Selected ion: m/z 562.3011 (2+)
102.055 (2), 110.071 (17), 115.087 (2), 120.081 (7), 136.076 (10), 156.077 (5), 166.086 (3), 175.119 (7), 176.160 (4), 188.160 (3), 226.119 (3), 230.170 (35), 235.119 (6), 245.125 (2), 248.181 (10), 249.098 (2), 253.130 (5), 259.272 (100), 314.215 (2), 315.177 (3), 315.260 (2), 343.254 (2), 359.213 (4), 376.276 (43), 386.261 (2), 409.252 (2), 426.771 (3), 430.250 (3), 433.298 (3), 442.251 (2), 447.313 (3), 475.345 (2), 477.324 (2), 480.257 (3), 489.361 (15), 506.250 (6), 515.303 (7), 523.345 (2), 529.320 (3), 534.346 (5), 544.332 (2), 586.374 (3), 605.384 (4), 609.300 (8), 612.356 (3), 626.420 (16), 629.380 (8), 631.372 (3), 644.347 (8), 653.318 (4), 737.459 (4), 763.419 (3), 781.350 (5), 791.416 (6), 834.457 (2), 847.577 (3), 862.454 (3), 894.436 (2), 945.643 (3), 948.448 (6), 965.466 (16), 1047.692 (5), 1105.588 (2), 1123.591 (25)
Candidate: (+229.16)-IGDEFASR
Estimated confidence: 90%
Modifications: a TMT 6/10/11-plex tag on the N-terminus
Formula: C46[13C]4H79N12[15N]O16
Error: +0.4 ppm
Matched intensity: 27%
Source protein: Xanthine phosphoribosyltransferase (xpt, P42085)
Position in protein: 38-45
Precursor neutral mass: 1122.588 Da
Stretches of unproven order: G2-D3
Fragment ions: imm(E) (102.055); imm(F) (120.081); y(1) (175.119); cleaved tag (230.170); y(2)-NH3 (245.125); y(3)-H2O (315.177); a(1) (315.260); b(1) (343.254); y(4) (480.257); b(3) (515.303); y(5) (609.300); b(4) (644.347); a(5) (763.419); y(7) (781.350); b(5) (791.416); a(6) (834.457); b(6) (862.454); precursor (1123.591)

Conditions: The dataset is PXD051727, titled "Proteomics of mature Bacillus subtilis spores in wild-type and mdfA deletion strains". Taxonomy: Bacillus subtilis PY79. Sample details: strain: PY79; material: mature spores; extract: high pH reversed-phase peptide fraction; fraction: 2. Digestion of the proteins employed trypsin. The data come from Orbitrap Fusion.